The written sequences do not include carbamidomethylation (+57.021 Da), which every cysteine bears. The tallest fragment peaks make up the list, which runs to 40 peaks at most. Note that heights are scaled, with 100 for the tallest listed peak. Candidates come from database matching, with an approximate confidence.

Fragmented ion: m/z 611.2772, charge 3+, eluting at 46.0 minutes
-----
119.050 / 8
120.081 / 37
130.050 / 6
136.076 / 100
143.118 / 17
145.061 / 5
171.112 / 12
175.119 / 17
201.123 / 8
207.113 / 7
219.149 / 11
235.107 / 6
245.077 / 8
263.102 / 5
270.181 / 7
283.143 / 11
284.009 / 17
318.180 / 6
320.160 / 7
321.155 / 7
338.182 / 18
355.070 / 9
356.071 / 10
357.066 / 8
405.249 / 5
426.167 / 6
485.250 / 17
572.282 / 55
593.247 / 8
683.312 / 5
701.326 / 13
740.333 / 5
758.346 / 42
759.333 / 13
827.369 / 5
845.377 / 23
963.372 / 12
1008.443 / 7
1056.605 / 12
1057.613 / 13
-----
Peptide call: LGVYFDEYSGESFYR
How sure: 99%
Calculated monoisotopic mass: 1830.8101 Da
Bond coverage: 10 of 14
Source protein: Probable arginine--tRNA ligase, mitochondrial (RARS2, Q5T160)
Measured neutral mass: 1830.810 Da
Stretches of unproven order: L1-G2, Y4-E7
Marked peaks: 136.076 = immonium Y; 572.282 = y4; 758.346 = y6; 120.081 = immonium F; 845.377 = y7; 338.182 = y2; 143.118 = a2; 175.119 = y1; 485.250 = y3; 701.326 = y5; 171.112 = b2; 245.077 = int(DE); 207.113 = int(SF-CO); 1008.443 = y8; 270.181 = b3; 320.160 = int(GVY); 321.155 = y2-NH3; 426.167 = int(YFD); 235.107 = int(SF); 740.333 = y6-H2O; 683.312 = y5-H2O; 145.061 = int(SG); 263.102 = int(FD); 827.369 = y7-H2O

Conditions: This sample is of Homo sapiens origin. The proteins were cleaved with trypsin. Peptides were fragmented with HCD.